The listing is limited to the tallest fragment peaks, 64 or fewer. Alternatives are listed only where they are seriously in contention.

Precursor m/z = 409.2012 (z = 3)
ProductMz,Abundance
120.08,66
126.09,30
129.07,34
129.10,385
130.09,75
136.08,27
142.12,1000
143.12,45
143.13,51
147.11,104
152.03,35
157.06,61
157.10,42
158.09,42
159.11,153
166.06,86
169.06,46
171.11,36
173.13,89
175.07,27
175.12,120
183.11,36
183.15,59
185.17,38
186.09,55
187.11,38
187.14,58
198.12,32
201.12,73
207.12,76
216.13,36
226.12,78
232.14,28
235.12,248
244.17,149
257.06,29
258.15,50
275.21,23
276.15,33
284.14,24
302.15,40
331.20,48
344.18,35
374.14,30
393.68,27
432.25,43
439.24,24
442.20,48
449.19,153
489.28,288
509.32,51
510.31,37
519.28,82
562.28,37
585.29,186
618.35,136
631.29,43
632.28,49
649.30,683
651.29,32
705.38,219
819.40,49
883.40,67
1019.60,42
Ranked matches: {"VGSVPHPM(ox)EEK": "very high"}
Chemical formula: C52H84N14O18S
Calculated monoisotopic mass: 1224.5809 Da
Matched intensity: 19%
Backbone bonds with an ion: 5 of 10
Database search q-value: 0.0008
Precursor neutral mass: 1224.582 Da
Stretches of unproven order: V1-G2, S3-V4, H6-E9
Matched peaks: 147.11: y1 | 276.15: y2 | 393.68: y6^2 | 883.40: y7 | 442.20: y7^2 | 157.10: b2 | 130.09: y1-NH3 | 258.15: y2-H2O | 585.29: y5-CH4SO | 819.40: y7-CH4SO | 226.12: b3-H2O | 129.10: a2 | 216.13: a3

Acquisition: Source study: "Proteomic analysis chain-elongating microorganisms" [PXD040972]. The protein sample was treated with trypsin for digestion. MS2 spectra: HCD, acquired on Q Exactive.